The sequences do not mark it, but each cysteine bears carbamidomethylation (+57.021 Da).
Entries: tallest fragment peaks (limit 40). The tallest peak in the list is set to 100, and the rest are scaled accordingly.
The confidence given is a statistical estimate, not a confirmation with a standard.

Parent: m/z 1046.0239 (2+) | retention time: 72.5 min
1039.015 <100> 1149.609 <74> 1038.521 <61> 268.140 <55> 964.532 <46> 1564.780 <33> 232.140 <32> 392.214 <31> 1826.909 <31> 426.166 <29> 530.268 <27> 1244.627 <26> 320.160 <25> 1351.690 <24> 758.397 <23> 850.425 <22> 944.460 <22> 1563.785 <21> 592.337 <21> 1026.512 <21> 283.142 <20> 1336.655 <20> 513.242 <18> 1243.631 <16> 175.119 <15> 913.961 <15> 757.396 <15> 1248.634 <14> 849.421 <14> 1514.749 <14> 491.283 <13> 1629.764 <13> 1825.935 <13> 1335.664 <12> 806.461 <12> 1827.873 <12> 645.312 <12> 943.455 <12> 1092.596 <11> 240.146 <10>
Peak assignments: 268.140 (b2); 232.140 (y2); 530.268 (y5); 283.142 (internal PGQ); 513.242 (y5-NH3); 175.119 (y1); 757.396 (y7); 849.421 (b8); 943.455 (y9); 240.146 (a2)
Likeliest peptide: (-17.03)-QRPGQGLEWIGEINPSNGR - fairly high, 90%
Backbone bonds with an ion: 7 of 18
Observed mass: 2090.033 Da
Residues whose order the peaks leave open: Q1-R2, P3-E8, W9-I10, G11-E12, I13-N14, P15-N17

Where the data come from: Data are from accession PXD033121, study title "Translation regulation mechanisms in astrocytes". In terms of species, the sample is from Mus musculus. enzyme=trypsin. Data were collected with HCD fragmentation on Q Exactive HF.